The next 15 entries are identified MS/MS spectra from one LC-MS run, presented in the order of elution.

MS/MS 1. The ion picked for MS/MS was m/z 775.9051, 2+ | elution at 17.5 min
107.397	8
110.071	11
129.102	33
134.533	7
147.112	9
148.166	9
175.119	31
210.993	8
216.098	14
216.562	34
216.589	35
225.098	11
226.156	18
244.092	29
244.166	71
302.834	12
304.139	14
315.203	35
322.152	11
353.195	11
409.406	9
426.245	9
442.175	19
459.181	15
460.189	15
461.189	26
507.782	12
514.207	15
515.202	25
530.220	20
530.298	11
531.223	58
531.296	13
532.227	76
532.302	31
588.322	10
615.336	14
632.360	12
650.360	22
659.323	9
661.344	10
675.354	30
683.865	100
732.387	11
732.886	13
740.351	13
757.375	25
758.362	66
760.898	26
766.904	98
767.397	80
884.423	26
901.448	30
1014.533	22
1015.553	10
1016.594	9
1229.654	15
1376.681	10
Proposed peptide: SPHSKLPSEQRER, very strong
Measured neutral mass: 1549.796 Da
Order taken from the database: S4-K5, P7-E9, Q10-E12
Marked peaks: 683.865 y_11++, 766.904 parent-H2O++, 767.397 parent-NH3++, 175.119 y_1, 901.448 y_7, 675.354 y_11-NH3++, 884.423 y_7-NH3, 1014.533 y_8, 650.360 b_6, 1229.654 y_10, 304.139 b_3-H2O, 615.336 y_10++, 732.886 y_12++ M+1, 632.360 b_6-H2O, 110.071 imm(H), 353.195 internal HSK, 732.387 y_12++, 322.152 b_3, 1376.681 b_12, 588.322 y_4

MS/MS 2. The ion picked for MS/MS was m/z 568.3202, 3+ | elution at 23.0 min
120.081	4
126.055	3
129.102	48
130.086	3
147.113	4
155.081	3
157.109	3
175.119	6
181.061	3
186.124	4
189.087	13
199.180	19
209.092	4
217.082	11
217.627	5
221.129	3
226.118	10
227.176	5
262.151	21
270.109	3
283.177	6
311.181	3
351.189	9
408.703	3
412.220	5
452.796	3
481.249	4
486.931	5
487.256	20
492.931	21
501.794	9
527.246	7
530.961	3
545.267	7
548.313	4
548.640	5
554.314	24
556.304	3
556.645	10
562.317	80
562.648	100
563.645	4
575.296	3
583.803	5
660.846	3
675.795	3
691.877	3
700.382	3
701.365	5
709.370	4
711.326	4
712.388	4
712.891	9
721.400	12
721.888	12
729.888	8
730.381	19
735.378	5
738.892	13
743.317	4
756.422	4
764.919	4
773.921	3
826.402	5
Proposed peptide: LLPGRPPRDRGPESR, very strong
Measured neutral mass: 1701.939 Da
Order taken from the database: P3-R5, P6-R8, G11-E13
Marked peaks: 562.648 parent-NH3+++, 562.317 parent-H2O+++, 492.931 y_13+++, 262.151 y_2, 199.180 a_2, 730.381 y_13-NH3++, 189.087 internal ES-CO, 738.892 y_13++, 721.400 b_13++, 217.082 internal ES, 501.794 b_9++, 351.189 y_6++, 712.891 b_13-NH3++, 729.888 y_13-H2O++, 545.267 y_5, 175.119 y_1, 583.803 y_10++, 227.176 b_2, 701.365 y_6, 764.919 b_14++, 712.388 b_13-H2O++, 756.422 b_14-NH3++, 157.109 y_1-H2O, 311.181 internal PGR, 575.296 y_10-NH3++, 155.081 internal PG, 408.703 y_7++

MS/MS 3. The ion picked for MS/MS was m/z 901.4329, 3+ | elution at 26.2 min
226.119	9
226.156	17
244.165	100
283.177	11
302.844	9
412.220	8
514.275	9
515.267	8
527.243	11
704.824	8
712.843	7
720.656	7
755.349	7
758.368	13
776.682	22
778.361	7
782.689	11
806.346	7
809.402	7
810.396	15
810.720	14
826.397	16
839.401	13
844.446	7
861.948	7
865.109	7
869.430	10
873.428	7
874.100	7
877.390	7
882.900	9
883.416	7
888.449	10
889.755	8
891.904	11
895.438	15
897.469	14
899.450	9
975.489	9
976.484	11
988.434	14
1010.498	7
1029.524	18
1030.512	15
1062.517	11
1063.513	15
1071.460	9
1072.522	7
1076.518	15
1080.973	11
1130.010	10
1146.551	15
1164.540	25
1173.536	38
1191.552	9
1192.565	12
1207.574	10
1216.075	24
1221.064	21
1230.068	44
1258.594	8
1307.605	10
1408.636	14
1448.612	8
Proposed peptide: SVSHGSNHAQNAEEQRNEPSVSIPK, strong
Measured neutral mass: 2701.277 Da
Order taken from the database: S1-V2, S3-H4, G5-H8, Q10-E14, Q15-E18, P19-V21, P24-K25
Marked peaks: 244.165 y_2, 1230.068 b_23++, 1173.536 b_22++, 1221.064 b_23-H2O++, 226.156 y_2-H2O, 1146.551 y_21++, 988.434 b_18++, 839.401 y_23+++, 1130.010 b_21++, 1071.460 b_20-H2O++, 1258.594 y_23++, 1448.612 b_14, 778.361 a_8, 877.390 b_9, 806.346 b_8

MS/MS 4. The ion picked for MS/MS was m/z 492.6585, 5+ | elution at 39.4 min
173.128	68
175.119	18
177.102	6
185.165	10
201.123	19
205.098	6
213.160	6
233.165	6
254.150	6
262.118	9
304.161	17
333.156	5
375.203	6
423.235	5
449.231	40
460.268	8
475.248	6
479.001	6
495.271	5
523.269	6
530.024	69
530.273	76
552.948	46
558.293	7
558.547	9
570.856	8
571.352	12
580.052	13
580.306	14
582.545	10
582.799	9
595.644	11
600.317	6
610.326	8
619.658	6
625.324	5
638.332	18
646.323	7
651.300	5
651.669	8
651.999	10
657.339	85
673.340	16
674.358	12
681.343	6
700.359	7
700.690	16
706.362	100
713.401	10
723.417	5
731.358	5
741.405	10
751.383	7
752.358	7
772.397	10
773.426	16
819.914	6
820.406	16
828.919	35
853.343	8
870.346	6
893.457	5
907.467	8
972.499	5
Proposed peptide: AASIFGGAKPVDTAAREREVEER, strong
Measured neutral mass: 2458.256 Da
Order taken from the database: A1-I4, G7-A8, P10-D12, T13-R18, E19-E21
Marked peaks: 706.362 y_19+++, 657.339 y_18+++, 173.128 internal SI-CO, 552.948 y_14+++, 449.231 y_11+++, 828.919 y_14++, 201.123 internal SI, 638.332 y_17+++, 175.119 y_1, 304.161 y_2, 673.340 y_11++, 820.406 y_14-NH3++, 595.644 y_15+++, 262.118 internal FGG, 600.317 b_18+++, 177.102 internal FG-CO, 819.914 y_14-H2O++, 205.098 internal FG, 375.203 internal IFGG, 333.156 internal FGGA

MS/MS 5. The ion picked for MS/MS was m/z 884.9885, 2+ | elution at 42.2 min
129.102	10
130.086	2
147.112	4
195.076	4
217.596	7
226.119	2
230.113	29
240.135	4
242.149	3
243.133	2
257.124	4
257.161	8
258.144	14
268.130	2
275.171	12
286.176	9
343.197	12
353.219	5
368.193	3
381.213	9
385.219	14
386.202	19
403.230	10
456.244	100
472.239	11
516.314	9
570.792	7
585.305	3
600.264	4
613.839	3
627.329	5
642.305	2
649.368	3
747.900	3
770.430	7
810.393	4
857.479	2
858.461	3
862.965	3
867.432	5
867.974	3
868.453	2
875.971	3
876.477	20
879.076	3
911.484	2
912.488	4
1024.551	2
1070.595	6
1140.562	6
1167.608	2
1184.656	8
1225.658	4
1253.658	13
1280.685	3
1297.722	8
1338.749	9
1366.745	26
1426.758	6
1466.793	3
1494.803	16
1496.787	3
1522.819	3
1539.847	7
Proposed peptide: TQLEINGRNNLIQQK, very strong
Measured neutral mass: 1767.962 Da
Order taken from the database: T1-Q2, G7-R8
Marked peaks: 230.113 b_2, 1366.745 b_12, 876.477 parent-NH3++, 386.202 y_3-NH3, 1494.803 b_13, 258.144 y_2-NH3, 385.219 y_3-H2O, 1253.658 b_11, 343.197 b_3, 275.171 y_2, 472.239 b_4, 403.230 y_3, 129.102 y_1-H2O, 516.314 y_4, 1338.749 a_12, 1184.656 y_10, 257.161 y_2-H2O, 1297.722 y_11, 770.430 y_13++, 570.792 b_10++, 1539.847 y_13, 1426.758 y_12, 1070.595 y_9, 1140.562 b_10, 627.329 b_11++, 1225.658 a_11, 147.112 y_1, 257.124 internal QQ, 912.488 b_8, 1280.685 y_11-NH3, 875.971 parent-H2O++, 747.900 b_13++, 242.149 internal QL, 1522.819 y_13-NH3, 649.368 y_11++, 1167.608 y_10-NH3, 130.086 y_1-NH3, 243.133 internal LE, 857.479 y_7

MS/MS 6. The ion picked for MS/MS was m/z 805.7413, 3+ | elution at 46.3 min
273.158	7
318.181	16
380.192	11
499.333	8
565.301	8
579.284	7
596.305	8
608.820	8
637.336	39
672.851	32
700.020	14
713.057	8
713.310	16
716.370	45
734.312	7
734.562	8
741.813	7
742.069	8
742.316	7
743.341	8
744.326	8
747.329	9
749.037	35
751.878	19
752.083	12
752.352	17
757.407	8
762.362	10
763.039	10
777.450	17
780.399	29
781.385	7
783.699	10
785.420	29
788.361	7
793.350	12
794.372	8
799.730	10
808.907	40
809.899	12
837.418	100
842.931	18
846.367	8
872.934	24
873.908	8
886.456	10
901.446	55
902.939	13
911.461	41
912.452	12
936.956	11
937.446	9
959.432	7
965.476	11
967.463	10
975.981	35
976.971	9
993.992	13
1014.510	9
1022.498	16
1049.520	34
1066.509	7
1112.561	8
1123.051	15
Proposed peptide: GLFFEHDLRGQTQEEEVRPK, very strong
Measured neutral mass: 2414.202 Da
Order taken from the database: G1-L2, L8-T12, V17-K20
Marked peaks: 911.461 y_15++, 975.981 y_16++, 749.037 y_18+++, 1049.520 y_17++, 785.420 y_13++, 842.931 y_14++, 318.181 b_3, 1123.051 y_18++, 902.939 y_15-NH3++, 886.456 y_7, 799.730 parent-H2O+++, 967.463 y_16-NH3++, 1014.510 y_8, 499.333 y_4, 757.407 y_6, 846.367 b_7

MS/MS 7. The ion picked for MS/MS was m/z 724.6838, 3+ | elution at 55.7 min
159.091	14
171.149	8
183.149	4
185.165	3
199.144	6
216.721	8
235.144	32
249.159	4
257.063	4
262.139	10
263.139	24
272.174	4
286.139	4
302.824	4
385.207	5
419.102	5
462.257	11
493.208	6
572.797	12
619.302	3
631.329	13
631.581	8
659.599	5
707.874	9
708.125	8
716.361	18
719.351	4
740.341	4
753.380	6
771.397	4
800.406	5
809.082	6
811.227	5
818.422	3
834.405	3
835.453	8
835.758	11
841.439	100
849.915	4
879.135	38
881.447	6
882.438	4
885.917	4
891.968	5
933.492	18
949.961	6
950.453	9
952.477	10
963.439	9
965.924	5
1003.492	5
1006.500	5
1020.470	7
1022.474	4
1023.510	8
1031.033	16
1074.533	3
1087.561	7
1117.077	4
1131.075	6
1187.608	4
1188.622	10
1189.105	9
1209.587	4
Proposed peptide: KIDDFSQEWAAQAERSYK, strong
Measured neutral mass: 2171.030 Da
Order taken from the database: D3-F5, S6-Q7, A13-K18
Marked peaks: 159.091 imm(W), 952.477 y_8, 963.439 b_8, 1023.510 y_9, 753.380 y_6, 881.447 y_7, 965.924 y_16++, 1006.500 y_9-NH3, 1022.474 y_17++, 1209.587 y_10, 619.302 b_5, 834.405 b_7

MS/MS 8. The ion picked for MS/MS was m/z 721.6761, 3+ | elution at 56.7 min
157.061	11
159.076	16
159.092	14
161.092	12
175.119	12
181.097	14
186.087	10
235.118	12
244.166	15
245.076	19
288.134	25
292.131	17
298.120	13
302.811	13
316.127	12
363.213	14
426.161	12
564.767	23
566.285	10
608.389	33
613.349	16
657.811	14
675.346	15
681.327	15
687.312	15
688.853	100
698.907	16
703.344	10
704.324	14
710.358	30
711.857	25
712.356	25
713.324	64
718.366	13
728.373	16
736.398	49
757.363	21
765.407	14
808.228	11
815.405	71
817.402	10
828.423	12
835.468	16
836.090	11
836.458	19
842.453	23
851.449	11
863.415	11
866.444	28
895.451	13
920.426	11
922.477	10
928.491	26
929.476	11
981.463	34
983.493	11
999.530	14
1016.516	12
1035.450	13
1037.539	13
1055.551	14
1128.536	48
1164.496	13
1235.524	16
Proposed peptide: AFTHTAQYDEAISDYFRK, strong
Measured neutral mass: 2162.006 Da
Order taken from the database: A1-Q7, Y15-K18
Marked peaks: 815.405 y_6, 710.358 y_5-H2O, 928.491 y_7, 757.363 b_7, 1235.524 b_11, 728.373 y_5, 613.349 y_4, 999.530 y_8, 1035.450 b_9, 1164.496 b_10, 920.426 b_8

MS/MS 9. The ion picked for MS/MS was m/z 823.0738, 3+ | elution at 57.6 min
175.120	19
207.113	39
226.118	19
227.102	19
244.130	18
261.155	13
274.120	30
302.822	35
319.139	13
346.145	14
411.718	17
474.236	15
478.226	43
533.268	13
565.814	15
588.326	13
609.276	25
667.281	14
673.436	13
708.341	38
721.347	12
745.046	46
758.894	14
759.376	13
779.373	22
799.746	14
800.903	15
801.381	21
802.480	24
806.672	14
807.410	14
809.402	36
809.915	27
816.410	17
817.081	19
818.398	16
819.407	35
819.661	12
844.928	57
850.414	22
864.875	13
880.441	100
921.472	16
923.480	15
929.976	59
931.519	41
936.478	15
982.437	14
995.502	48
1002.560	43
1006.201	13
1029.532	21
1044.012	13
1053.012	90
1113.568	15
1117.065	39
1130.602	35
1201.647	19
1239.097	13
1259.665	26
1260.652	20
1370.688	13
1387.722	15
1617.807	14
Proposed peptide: AYKDMVAATEQEQAEEALRSVK, very strong
Measured neutral mass: 2466.200 Da
Order taken from the database: A1-Y2, A17-K22
Marked peaks: 880.441 y_16++, 1053.012 y_19++, 929.976 y_17++, 844.928 y_15++, 995.502 y_18++, 745.046 y_20+++, 1002.560 y_9, 478.226 b_4, 931.519 y_8, 207.113 a_2, 1117.065 y_20++, 708.341 b_6, 809.402 y_14++, 1130.602 y_10, 1259.665 y_11, 609.276 b_5, 802.480 y_7, 850.414 b_8, 779.373 b_7, 817.081 parent-H2O+++, 244.130 internal KD, 921.472 y_17-NH3++, 1387.722 y_12, 474.236 internal KDMV, 565.814 y_10++, 800.903 y_14-NH3++, 1617.807 y_14, 346.145 internal DMV, 758.894 y_13++, 1044.012 y_19-H2O++, 673.436 y_6, 1370.688 y_12-NH3

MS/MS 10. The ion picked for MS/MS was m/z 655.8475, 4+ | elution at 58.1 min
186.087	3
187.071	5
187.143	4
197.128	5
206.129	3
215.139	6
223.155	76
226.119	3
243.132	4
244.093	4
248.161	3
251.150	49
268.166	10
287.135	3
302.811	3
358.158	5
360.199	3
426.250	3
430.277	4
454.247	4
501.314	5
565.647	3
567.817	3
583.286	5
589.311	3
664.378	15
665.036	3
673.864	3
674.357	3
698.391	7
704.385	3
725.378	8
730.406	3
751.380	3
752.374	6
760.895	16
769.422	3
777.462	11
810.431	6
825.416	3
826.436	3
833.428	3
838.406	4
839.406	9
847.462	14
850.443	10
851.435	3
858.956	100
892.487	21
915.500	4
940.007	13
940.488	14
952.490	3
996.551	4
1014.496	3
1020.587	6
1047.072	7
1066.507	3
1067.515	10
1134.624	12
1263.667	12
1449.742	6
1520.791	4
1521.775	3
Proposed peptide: AGGEGGVTLGQPHLSRQDLATLDVTK, strong
Measured neutral mass: 2619.361 Da
Order taken from the database: G5-V7, G10-Q11, P12-H13, S15-V24
Marked peaks: 847.462 y_15++, 940.007 y_17++, 850.443 y_25+++, 698.391 y_19+++, 1047.072 y_19++, 996.551 y_18++, 186.087 b_3, 825.416 b_25+++, 673.864 y_12++, 248.161 y_2, 730.406 y_13++, 769.422 y_22+++
Probably co-isolated: HIPVAWENKDIYAAAIR [z=3] - 251.150 b_2, 430.277 y_4, 501.314 y_5, 664.378 y_6, 704.385 b_6, 777.462 y_7, 833.428 b_7, 892.487 y_8, 1020.587 y_9, 1134.624 y_10, 1263.667 y_11, 1449.742 y_12, 1520.791 y_13

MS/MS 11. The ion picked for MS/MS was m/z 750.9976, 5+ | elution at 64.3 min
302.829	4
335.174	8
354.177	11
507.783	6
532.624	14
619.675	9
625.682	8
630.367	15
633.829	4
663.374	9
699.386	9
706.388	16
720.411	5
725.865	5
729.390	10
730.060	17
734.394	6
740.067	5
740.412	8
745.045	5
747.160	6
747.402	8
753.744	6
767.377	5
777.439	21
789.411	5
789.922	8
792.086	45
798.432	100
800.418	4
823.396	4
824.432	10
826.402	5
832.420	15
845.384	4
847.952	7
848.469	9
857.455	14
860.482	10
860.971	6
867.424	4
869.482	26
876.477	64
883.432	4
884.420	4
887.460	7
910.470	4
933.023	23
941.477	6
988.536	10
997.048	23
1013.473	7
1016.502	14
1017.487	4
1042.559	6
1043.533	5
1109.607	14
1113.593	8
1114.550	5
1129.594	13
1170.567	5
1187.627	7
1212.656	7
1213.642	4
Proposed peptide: LEGEFKQPIAVSSM[Oxidation]PQQIGVPTSSLTQVVHSAGRR, strong
Measured neutral mass: 3749.952 Da
Order taken from the database: L1-Q7, P8-I9, S12-M14, P15-Q16, P21-T22, S23-R35
Marked peaks: 798.432 y_15++, 876.477 y_17++, 933.023 y_18++, 997.048 y_19++, 832.420 b_7, 532.624 y_15+++, 1109.607 y_21++, 354.177 internal PQQ, 988.536 y_19-NH3++, 699.386 y_13++, 747.402 parent-H2O^5, 1113.593 b_10, 789.922 y_15-NH3++, 1212.656 b_11, 847.952 y_16++, 1042.559 b_9, 767.377 b_14++, 740.067 y_21+++

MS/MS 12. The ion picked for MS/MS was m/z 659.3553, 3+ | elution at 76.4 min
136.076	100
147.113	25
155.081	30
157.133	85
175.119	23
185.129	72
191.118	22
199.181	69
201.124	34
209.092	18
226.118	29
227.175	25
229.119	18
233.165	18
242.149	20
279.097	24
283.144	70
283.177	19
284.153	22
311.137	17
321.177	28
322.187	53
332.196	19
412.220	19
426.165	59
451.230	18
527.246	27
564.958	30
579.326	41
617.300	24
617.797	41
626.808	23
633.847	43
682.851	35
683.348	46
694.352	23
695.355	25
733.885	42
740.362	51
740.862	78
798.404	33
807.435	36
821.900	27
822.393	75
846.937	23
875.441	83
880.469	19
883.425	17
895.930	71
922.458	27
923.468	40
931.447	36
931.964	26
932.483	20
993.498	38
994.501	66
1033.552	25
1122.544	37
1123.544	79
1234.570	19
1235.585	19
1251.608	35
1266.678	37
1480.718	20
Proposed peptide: ILGPEAEPAFRFIVDSSK, strong
Measured neutral mass: 1975.044 Da
Order taken from the database: A6-E7, A9-D15
Marked peaks: 875.441 y_16++, 199.181 a_2, 633.847 y_11++, 733.885 y_13++, 923.468 y_17-NH3++, 1266.678 y_11, 807.435 b_8, 798.404 y_14++, 564.958 y_15+++, 321.177 y_3, 147.113 y_1, 227.175 b_2, 846.937 y_15++
Probably co-isolated: LAFYDLQEADLDKEFR [z=3] - 175.119 y_1, 185.129 b_2, 322.187 y_2, 332.196 b_3, 451.230 y_3, 579.326 y_4, 694.352 y_5, 922.458 y_7, 993.498 y_8, 1122.544 y_9

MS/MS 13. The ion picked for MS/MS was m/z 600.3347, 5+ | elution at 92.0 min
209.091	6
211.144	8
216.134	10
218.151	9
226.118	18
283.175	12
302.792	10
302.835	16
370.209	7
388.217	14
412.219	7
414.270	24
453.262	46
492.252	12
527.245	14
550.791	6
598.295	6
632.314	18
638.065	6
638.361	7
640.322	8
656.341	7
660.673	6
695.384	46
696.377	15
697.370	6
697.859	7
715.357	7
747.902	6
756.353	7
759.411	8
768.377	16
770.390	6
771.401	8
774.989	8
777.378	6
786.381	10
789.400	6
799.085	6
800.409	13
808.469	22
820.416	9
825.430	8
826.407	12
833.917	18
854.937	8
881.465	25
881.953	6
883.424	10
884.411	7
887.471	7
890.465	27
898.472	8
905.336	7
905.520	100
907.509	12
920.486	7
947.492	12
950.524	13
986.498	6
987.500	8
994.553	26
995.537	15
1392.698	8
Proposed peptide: SLASKTPDWLGYMRFLIIPLGSHPVAK, strong
Measured neutral mass: 2996.637 Da
Order taken from the database: S1-D8, L10-I18, S22-H23, P24-V25, A26-K27
Marked peaks: 905.520 y_9, 695.384 y_7, 453.262 y_9++, 414.270 y_4, 808.469 y_8, 388.217 internal ASKT, 800.409 b_8, 492.252 internal PLGSH, 218.151 y_2, 987.500 b_9 M+1, 638.361 y_6, 986.498 b_9

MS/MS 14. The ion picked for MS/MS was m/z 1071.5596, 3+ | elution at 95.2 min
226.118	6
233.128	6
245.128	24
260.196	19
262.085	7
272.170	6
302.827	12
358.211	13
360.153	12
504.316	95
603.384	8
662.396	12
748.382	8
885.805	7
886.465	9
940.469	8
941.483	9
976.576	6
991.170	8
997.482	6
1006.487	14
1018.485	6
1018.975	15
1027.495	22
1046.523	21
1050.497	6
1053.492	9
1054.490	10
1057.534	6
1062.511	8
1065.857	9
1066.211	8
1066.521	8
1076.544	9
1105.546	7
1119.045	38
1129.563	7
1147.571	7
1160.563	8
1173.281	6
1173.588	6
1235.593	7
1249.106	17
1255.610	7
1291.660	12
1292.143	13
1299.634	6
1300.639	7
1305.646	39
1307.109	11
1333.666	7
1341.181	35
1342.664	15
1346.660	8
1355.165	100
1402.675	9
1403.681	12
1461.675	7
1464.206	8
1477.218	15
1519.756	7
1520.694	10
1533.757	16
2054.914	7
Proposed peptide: IEAEDFTSRLYRELNSSPQPYLVPFLK, strong
Measured neutral mass: 3211.657 Da
Order taken from the database: I1-S17, P18-Q19, P20-Y21
Marked peaks: 1355.165 b_23++, 504.316 y_4, 1305.646 b_22++, 1119.045 b_19++, 245.128 internal PF, 1046.523 b_18-NH3++, 260.196 y_2, 1249.106 b_21++, 1533.757 b_26++, 1477.218 b_25++, 1006.487 b_17++, 358.211 internal PFL, 1403.681 b_24++, 603.384 y_5, 1346.660 b_23-NH3++, 226.118 internal PQ, 976.576 y_8, 997.482 b_17-H2O++

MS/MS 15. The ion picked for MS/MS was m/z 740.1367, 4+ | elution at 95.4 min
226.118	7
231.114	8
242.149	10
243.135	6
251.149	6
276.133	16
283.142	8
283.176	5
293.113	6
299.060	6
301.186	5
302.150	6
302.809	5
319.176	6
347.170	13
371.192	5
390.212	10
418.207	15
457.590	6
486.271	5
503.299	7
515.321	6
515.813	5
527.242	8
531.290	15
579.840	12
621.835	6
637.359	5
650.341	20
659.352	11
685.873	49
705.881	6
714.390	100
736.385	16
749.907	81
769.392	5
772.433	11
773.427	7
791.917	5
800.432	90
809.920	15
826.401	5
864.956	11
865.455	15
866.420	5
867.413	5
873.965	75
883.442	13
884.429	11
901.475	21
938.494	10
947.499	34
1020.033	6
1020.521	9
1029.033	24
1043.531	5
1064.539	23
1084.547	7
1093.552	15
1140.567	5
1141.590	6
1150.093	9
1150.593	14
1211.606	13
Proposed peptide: AGFAALQLEYFFTAGPDEVRAWTIRK, very strong
Measured neutral mass: 2956.518 Da
Order taken from the database: A1-F3, V19-K26
Marked peaks: 714.390 y_12++, 800.432 y_14++, 749.907 y_13++, 873.965 y_15++, 685.873 y_11++, 947.499 y_16++, 1029.033 y_17++, 1064.539 b_10, 901.475 b_9, 276.133 b_3, 418.207 b_5, 1093.552 y_18++, 865.455 y_15-NH3++, 531.290 b_6, 1150.593 y_19++ M+1, 347.170 b_4, 1211.606 b_11, 579.840 y_9++, 659.352 b_7, 772.433 b_8, 864.956 y_15-H2O++, 242.149 internal LQ, 390.212 a_5, 938.494 y_16-H2O++, 1150.093 y_19++, 1020.521 y_17-NH3++, 226.118 internal AGP, 1084.547 y_18-H2O++, 503.299 a_6, 1141.590 y_19-NH3++, 515.321 y_8++, 705.881 y_12-NH3++, 457.590 y_11+++, 319.176 a_4, 1020.033 y_17-H2O++, 243.135 internal LE, 293.113 internal EY, 637.359 y_10++, 791.917 y_14-NH3++, 371.192 internal QLE

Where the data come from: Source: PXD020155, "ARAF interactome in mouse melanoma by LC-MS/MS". The biological source of the sample is Mus musculus. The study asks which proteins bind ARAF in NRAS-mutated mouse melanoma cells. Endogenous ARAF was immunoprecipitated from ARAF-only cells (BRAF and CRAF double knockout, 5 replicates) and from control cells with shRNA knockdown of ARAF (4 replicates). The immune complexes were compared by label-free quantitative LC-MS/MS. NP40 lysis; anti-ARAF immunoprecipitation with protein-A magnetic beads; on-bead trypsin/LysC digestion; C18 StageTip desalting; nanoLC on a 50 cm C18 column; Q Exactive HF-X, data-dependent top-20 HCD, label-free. Experimental condition: strain: NRAS-mutated mouse melanoma cells; material: cultured melanoma cells; medium: HAM F-12 with 10% fetal bovine serum; extract: anti-ARAF immunoprecipitation, on-bead tryptic digest. Proteins were cut into peptides with trypsin. Mass spectrometer Q Exactive HF-X, fragmentation HCD.